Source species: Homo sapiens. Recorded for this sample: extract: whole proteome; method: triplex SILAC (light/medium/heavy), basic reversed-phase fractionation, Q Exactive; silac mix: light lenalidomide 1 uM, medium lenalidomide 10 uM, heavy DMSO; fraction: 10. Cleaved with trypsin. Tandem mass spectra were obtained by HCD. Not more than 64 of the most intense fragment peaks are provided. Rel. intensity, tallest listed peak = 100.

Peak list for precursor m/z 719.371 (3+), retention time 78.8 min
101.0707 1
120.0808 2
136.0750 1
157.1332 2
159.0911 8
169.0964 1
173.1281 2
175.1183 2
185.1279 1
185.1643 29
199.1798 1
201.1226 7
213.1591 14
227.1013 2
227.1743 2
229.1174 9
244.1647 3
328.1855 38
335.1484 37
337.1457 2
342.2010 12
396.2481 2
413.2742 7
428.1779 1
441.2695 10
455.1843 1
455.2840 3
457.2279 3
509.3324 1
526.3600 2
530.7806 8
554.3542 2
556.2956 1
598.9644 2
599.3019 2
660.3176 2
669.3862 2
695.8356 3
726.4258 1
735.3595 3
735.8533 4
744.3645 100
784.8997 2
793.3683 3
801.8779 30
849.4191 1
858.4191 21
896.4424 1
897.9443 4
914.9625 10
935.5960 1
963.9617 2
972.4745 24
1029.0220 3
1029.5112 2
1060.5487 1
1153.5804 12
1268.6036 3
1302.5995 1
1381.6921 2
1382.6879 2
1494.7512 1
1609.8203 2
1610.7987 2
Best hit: VLDLLDPASGDLVIREDC[Carbamidomethyl]R
Certainty: very high
Could also be: none
PTMs: carbamidomethylation on C18; Molecular formula: C91H154N26O32S; Monoisotopic mass: 2155.0943 Da; Explained intensity: 85%; Source protein: Kinesin-like protein KIF22 (KIF22, Q14807); Stretches of unproven order: S9-D11, L12-D17
Matched peaks:
- 169.0964: internal-PA
- 175.1183: y1
- 185.1643: a2
- 199.1798: internal-LL-CO
- 201.1226: internal-LD-CO
- 213.1591: b2
- 227.1743: internal-LL
- 229.1174: internal-LD
- 328.1855: b3
- 335.1484: y2
- 342.2010: internal-LDL
- 413.2742: a4
- 428.1779: internal-PASGD
- 441.2695: b4
- 455.2840: internal-LDLL
- 457.2279: internal-DLLD
- 526.3600: a5
- 530.7806: y8^2+
- 554.3542: b5
- 660.3176: y11^2+
- 669.3862: b6
- 695.8356: y12^2+
- 735.3595: y13-H2O^2+
- 735.8533: y13-NH3^2+
- 744.3645: y13^2+
- 793.3683: y14-NH3^2+
- 801.8779: y14^2+
- 849.4191: y15-H2O^2+
- 858.4191: y15^2+
- 914.9625: y16^2+
- 963.9617: y17-NH3^2+
- 972.4745: y17^2+
- 1029.0220: y18^2+
- 1060.5487: y8
- 1302.5995: y11-NH3